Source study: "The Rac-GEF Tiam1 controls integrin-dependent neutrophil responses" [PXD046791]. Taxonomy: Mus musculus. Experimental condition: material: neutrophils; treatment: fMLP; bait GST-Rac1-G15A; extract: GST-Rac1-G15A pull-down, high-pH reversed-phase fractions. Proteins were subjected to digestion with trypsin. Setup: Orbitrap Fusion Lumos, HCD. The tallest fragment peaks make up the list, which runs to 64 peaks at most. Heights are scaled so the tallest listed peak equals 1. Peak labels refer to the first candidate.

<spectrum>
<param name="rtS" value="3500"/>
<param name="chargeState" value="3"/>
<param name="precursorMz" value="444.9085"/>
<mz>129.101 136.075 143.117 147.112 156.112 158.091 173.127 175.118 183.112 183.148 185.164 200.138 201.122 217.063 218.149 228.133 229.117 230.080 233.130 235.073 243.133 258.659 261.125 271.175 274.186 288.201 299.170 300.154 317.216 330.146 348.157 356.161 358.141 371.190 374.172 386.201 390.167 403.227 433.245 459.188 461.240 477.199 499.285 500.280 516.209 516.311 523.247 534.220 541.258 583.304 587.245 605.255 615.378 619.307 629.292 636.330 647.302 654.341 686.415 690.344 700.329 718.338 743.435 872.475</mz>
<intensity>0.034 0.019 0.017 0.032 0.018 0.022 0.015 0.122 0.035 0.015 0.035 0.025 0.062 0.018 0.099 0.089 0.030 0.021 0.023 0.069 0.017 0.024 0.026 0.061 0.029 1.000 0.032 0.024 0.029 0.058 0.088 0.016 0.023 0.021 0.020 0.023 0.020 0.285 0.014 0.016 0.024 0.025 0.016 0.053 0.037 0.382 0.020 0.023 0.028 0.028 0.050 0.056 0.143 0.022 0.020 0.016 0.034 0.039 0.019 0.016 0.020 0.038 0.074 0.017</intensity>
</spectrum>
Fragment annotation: 288.201 = y2, 516.311 = y4, 403.227 = y3, 615.378 = y5, 175.118 = y1, 228.133 = internal-GAV, 348.157 = b3, 743.435 = y7, 235.073 = internal-SM(ox), 201.122 = b2, 271.175 = y2-17, 330.146 = b3-18, 654.341 = b7-64, 718.338 = b7, 183.112 = b2-18, 647.302 = b6, 229.117 = internal-LD, 583.304 = b6-64, 261.125 = internal-M(ox)L, 477.199 = internal-SM(ox)LE, 300.154 = internal-LEG, 461.240 = b4, 258.659 = y4^2, 233.130 = internal-M(ox)L-28, 386.201 = y3-17, 619.307 = a6, 158.091 = y1-17, 371.190 = internal-LEGA, 700.329 = b7-18, 629.292 = b6-18, 390.167 = internal-M(ox)LE, 686.415 = y6, 217.063 = internal-SM(ox)-18, 243.133 = internal-LE, 872.475 = y8, 499.285 = y4-17, 690.344 = a7, 173.127 = a2, 433.245 = a4
Plausible peptides:
  ISM(ox)LEGAVLDIR (confidence 0.99)
Chemical formula: C57H101N15O19S
Protein match: Glutathione S-transferase class-mu 26 kDa isozyme (P08515)
Protein positions: 92-103
Observed mass: 1331.704 Da
Termini: one end was not made by the enzyme
Order not shown by the fragments: I1-S2